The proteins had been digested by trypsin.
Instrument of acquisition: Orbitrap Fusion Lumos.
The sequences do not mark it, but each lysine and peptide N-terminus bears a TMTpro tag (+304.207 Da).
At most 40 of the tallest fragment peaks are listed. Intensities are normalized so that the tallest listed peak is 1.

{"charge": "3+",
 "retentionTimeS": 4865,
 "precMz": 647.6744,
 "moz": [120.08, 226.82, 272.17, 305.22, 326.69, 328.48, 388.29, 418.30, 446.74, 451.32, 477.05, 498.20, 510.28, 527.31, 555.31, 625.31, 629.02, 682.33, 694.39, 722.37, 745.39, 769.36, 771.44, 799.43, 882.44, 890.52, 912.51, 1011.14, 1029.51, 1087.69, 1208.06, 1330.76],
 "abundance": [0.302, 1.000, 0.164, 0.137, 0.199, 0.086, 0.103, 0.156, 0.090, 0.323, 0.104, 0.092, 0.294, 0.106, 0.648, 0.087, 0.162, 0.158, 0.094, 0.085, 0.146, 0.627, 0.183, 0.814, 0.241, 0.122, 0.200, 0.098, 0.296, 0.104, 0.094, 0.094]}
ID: SYPFIFLSGDTHPR - very strong
Molecular formula: C85[13C]7H134N20[15N]2O24 | Calculated mass: 1940.0117 Da | Precursor error: -5.3 ppm | Cleavages seen: 9 of 13 | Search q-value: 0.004
Fragment matches: 272.17: y2, 510.28: y4, 625.31: y5, 682.33: y6, 769.36: y7, 882.44: y8, 1029.51: y9, 555.31: b2, 799.43: b4, 912.51: b5, 527.31: a2, 771.44: a4, 120.08: Imm-F, 305.22: tag ion